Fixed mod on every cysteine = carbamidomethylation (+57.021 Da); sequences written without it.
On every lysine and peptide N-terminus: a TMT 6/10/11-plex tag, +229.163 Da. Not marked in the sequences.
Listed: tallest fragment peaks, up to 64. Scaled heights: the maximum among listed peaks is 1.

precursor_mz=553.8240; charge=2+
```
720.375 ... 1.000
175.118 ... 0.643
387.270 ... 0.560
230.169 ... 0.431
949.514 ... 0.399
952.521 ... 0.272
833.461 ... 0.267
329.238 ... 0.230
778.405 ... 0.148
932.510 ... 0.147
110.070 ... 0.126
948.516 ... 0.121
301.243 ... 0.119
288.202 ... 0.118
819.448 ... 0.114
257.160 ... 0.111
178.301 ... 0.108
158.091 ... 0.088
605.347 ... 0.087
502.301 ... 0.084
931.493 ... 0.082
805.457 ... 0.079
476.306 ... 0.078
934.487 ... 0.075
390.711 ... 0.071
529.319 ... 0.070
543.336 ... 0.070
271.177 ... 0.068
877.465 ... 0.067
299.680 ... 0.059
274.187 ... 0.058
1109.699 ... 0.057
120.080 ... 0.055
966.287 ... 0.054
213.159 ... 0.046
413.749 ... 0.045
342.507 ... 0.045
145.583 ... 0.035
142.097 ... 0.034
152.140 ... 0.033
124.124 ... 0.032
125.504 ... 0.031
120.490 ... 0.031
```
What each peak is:
- y1, 175.118
- y2, 274.187
- y3, 387.270
- y4, 502.301
- y6, 778.405
- b1, 329.238
- b2, 476.306
- b3, 605.347
- b4, 720.375
- b5, 833.461
- y1-NH3, 158.091
- y2-NH3, 257.160
- a1, 301.243
- int(IV), 213.159
- F immonium, 120.080
- intact tag, 230.169
Rank 1: VFEDIVR (99%)
Chemical formula: C48[13C]4H84N11[15N]O14
Theoretical neutral mass: 1105.6334 Da
Error: -0.0 ppm
Cleavages seen: 6 of 6
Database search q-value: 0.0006
Order not shown by the fragments: none

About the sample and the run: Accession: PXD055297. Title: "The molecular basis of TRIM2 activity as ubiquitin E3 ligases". Species in the dataset: Homo sapiens and Mus musculus. Experimental condition: method: TMT isobaric labelling, high pH reversed-phase fractionation, nanoLC-MS/MS DDA; fraction: fraction 11. Enzyme used for proteolysis: trypsin. Fragmentation by HCD.